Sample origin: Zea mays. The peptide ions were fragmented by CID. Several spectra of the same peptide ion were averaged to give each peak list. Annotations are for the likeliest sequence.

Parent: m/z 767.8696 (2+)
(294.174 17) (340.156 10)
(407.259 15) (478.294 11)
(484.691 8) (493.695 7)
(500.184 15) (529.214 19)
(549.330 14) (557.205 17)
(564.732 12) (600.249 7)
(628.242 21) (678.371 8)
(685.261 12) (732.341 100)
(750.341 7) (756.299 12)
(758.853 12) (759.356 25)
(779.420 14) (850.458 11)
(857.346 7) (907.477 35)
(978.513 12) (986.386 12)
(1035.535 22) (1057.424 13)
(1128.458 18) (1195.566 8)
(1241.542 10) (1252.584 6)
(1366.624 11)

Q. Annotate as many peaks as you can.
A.
294.174  y2
407.259  y3
478.294  y4
549.330  y5
678.371  y6
779.420  y7
850.458  y8
907.477  y9
978.513  y10
1035.535  y11
1195.566  y12
1252.584  y13
1366.624  y15
732.341  y16²⁺
340.156  b5
500.184  b6
557.205  b7
628.242  b8
685.261  b9
756.299  b10
857.346  b11
986.386  b12
1057.424  b13
1128.458  b14
1241.542  b15
529.214  a7
600.249  a8
758.853  prec-H2O²⁺

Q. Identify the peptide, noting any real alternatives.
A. APGGGC(+57.02)GAGATEAALFK
Estimated confidence: 99%

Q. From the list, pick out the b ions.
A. b5, b6, b7, b8, b9, b10, b11, b12, b13, b14 and b15.

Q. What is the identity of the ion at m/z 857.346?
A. At m/z 857.346: b11, corresponding to the first 11 residues (APGGGCGAGAT), charge 1+.

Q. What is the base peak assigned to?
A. For m/z 732.341, the assignment is y16²⁺: the last 16 residues (PGGGCGAGATEAALFK), charge 2+.